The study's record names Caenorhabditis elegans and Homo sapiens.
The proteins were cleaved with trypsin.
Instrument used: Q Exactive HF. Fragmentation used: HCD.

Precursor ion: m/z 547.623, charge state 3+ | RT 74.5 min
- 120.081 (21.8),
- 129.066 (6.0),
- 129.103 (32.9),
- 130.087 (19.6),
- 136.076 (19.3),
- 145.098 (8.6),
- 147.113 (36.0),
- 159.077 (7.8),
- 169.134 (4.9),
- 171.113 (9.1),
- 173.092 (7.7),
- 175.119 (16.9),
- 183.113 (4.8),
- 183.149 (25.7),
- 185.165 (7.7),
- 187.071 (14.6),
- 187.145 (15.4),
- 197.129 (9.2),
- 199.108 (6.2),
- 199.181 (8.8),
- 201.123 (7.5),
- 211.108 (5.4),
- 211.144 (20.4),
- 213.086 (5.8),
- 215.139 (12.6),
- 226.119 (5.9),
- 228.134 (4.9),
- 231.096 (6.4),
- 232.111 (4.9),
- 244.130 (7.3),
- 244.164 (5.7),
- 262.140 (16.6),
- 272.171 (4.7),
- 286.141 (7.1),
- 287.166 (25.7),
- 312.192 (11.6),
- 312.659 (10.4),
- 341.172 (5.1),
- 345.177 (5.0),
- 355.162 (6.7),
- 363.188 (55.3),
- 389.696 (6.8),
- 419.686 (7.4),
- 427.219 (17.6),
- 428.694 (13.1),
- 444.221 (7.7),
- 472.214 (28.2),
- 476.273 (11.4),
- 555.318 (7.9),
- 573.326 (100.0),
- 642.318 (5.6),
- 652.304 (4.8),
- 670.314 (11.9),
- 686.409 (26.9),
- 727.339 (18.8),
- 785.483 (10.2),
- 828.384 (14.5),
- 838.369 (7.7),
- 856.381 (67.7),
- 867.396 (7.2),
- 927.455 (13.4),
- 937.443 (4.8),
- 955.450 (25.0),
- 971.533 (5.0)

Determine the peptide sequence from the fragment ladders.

The neutral mass calculated from the precursor m/z 547.623 and charge 3+ is 1639.847 Da.

Take water plus a proton (19.018) as the start and read the y series from the C-terminus:
y1 147.113: +128.095 = K
y2 262.140: +115.027 = D
y3 363.188: +101.048 = T
y4 476.273: +113.085 = L/I
y5 573.326: +97.053 = P
y6 686.409: +113.083 = L/I
y7 785.483: +99.074 = V
From the final y ion to the full peptide (MH+): 855.37 = an open gap

The b ions, taken from the N-terminus, build up from a proton (1.007):
b 472.214: +471.207 = an open gap
b 670.314: +198.100 = a mass that would fit P + T
b 727.339: +57.025 = G
b 856.381: +129.042 = E
b 955.450: +99.069 = V

Partial sequence: <471.207><198.100>GEVLPLTDK. L is written for L/I.

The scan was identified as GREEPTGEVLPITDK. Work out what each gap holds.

Gap 471.207 -> GREE (471.208)
Gap 198.100 -> PT (198.100)
Whole peptide: calculated 1639.842 Da, measured 1639.847.

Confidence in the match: 0.99
Fragment matches:
y1-H2O: 129.103
y1-NH3: 130.087
y1: 147.113
int(TG): 159.077
int(PT-CO): 171.113
y3-H2O²⁺: 173.092
int(LP-CO): 183.149
int(GE): 187.071
int(IT-CO): 187.145
int(IT-H2O): 197.129
int(PT): 199.108
int(LP): 211.144
int(IT): 215.139
y2-H2O: 244.130
y2: 262.140
int(GEV): 286.141
y5²⁺: 287.166
int(PIT): 312.192
y3-H2O: 345.177
y3: 363.188
b8-H2O²⁺: 419.686
int(PITD): 427.219
b8²⁺: 428.694
a4: 444.221
b4: 472.214
y4: 476.273
y5-H2O: 555.318
y5: 573.326
a6: 642.318
b6-H2O: 652.304
b6: 670.314
y6: 686.409
b7: 727.339
y7: 785.483
a8: 828.384
b8-H2O: 838.369
b8: 856.381
a9: 927.455
b9-H2O: 937.443
b9: 955.450